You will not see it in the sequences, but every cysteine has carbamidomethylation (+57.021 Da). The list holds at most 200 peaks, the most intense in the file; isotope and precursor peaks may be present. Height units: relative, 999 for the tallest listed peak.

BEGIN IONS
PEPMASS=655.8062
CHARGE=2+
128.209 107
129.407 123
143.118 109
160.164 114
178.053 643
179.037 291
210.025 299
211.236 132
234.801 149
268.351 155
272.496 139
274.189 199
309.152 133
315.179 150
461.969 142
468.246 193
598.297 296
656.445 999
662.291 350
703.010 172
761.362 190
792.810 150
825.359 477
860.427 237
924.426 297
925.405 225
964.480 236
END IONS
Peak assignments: y6 (662.291); y7 (825.359); y8 (924.426); y3-CH4SO (315.179); y6-CH4SO (598.297); y7-CH4SO (761.362); y8-CH4SO (860.427); b5-H2O (468.246)
Ranked matches:
- ESGIVYPADGM[Oxidation]R, 90%
Mods: oxidation on M11
Calculated mass: 1309.5973 Da
Precursor error: +0.5 ppm
Matched intensity: 33%
Bond coverage: 3 of 11
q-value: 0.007
Precursor neutral mass: 1309.598 Da
Order taken from the database: E1-I4, P7-R12

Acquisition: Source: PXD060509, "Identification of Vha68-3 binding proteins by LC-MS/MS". The sample originates from Drosophila melanogaster. The study identifies proteins that bind Vha68-3 in Drosophila S2 cells. HA-tagged Vha68-3 was expressed and immunoprecipitated with anti-HA beads, and bound proteins were identified by label-free LC-MS/MS and compared with a control immunoprecipitation. Sample conditions: strain: S2 cell line; material: cells; extract: anti-HA immunoprecipitate, in-gel digest. Digestion enzyme: trypsin. Instrument = Orbitrap Fusion Lumos. These are deconvoluted peaks, so an ion of higher charge, the precursor included, can appear at its 1+ m/z.